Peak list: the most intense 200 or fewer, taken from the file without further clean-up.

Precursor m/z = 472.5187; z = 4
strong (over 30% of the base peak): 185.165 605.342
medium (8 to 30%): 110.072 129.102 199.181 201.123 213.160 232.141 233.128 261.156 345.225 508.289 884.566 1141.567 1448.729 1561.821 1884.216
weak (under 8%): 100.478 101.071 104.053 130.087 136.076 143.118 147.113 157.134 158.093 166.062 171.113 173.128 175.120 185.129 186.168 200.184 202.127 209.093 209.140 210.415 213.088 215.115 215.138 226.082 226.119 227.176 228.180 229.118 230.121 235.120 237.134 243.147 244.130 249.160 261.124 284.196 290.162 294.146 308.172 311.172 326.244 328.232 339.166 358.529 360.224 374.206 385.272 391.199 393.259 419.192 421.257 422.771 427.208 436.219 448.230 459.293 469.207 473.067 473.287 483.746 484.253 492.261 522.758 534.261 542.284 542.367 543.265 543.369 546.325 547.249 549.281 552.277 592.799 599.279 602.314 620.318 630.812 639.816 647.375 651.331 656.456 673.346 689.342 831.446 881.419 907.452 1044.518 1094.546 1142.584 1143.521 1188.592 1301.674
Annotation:
y1: 147.11
y2: 261.16
y3: 360.22
y4: 459.29
y5: 546.33
y6: 647.38
y8: 907.45
y9: 1044.52
y9^2+: 522.76
y10: 1141.57
y11^2+: 639.82
y12^2+: 689.34
y13: 1448.73
y14: 1561.82
b2: 227.18
b3: 326.24
y1-H2O: 129.10
y1-NH3: 130.09
y2-H2O: 243.15
y2-NH3: 244.13
y11-H2O^2+: 630.81
a2: 199.18
int. VLA: 284.20
int. AVH: 308.17
int. LAVH: 421.26
immonium M: 104.05
immonium H: 110.07
a2 M+1: 200.18
b2 M+1: 228.18
Possible peptides:
1. ILVLAVHPHMETSVVNK, 99%
Elemental formula: C85H143N23O23S
Precursor mass error: +0.5 ppm
Bonds covered: 14 of 16
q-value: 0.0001
Protein match: General stress protein 14 (ywrO, P80871)
Residues whose order the peaks leave open: M10-E11

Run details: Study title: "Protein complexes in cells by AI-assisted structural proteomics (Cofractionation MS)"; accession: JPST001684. Taxonomy: Bacillus subtilis subsp. subtilis str. 168. Experimental condition: strain: 168. The sample was digested using trypsin. Acquisition instrument: Q Exactive.